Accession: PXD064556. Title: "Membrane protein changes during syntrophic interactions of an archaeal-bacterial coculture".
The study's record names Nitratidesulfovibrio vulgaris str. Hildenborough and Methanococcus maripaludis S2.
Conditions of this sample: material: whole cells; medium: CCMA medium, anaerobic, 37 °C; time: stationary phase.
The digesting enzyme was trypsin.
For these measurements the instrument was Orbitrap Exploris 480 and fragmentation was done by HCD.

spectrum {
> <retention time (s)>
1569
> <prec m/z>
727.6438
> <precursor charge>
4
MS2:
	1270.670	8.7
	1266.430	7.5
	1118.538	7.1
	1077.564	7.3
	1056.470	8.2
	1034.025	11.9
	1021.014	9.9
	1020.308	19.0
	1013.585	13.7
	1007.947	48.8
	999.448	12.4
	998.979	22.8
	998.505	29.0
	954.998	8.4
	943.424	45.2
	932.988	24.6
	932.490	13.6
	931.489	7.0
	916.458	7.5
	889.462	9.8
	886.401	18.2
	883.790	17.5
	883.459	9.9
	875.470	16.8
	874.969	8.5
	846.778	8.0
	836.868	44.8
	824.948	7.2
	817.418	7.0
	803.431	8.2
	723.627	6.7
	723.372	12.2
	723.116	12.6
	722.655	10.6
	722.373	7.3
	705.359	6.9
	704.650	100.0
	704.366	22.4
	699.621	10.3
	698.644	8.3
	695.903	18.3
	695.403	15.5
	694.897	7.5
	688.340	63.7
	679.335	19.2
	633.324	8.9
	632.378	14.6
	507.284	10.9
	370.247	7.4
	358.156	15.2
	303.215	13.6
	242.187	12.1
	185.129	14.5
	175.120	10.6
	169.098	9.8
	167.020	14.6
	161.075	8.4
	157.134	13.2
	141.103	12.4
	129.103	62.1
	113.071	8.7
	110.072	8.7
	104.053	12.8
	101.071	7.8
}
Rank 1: LKQSLNAIMSQHTGKPLEQVALDTER 90%
Mods: none
Monoisotopic mass: 2906.5284 Da
Share of listed intensity explained: 13%
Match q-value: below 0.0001
Organism: Nitratidesulfovibrio vulgaris
Residues the ladder does not order: L1-K2, S4-M9, S10-K15, P16-E18, L22-E25
Explained peaks: imm(Q) 101.071, imm(M) 104.053, imm(H) 110.072, y(1) 175.120, b(2) 242.187, b(3) 370.247, y(5) 633.324, y(6) 704.366, y(7) 803.431, y(23)^3 846.778, y(24)^3 889.462, y(8) 931.489, y(17)^2 954.998, y(11) 1270.670